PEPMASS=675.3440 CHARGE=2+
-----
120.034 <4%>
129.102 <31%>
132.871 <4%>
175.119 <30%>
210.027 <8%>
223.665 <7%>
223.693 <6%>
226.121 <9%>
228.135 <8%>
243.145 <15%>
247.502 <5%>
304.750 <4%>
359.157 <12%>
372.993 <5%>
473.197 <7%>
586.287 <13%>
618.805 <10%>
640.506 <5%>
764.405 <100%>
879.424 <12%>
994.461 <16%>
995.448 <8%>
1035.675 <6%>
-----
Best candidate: INKDDPNYSKR
Probability correct: 99%
PTMs: none
Calculated mass: 1348.6735 Da
Matched intensity: 68%
Bond coverage: 6 of 10
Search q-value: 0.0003
From protein: PAB1-binding protein 1 (PBP1, P53297)
Protein's organism: Saccharomyces cerevisiae
Observed mass: 1348.673 Da
Interpreted peaks: 175.119 y_1 +R, 764.405 y_6, 879.424 y_7 +D, 994.461 y_8 +D, 618.805 y_10(2+) +NK, 228.135 b_2 +IN, 586.287 b_5 +KDD, 243.145 int. NK, 359.157 int. KDD, 473.197 int. NKDD

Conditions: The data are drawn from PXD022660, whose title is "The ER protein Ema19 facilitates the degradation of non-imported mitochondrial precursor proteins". The study covers Chlamydomonas reinhardtii and Saccharomyces cerevisiae. The sample: material: cell lysate; medium: full medium with 2% glucose; extract: GFP-Trap co-immunoprecipitation, on-bead tryptic digest. Proteolysis: trypsin. MS used: Q Exactive HF. The peak lists were processed by MaxQuant, which moves fragments of known charge to their 1+ m/z.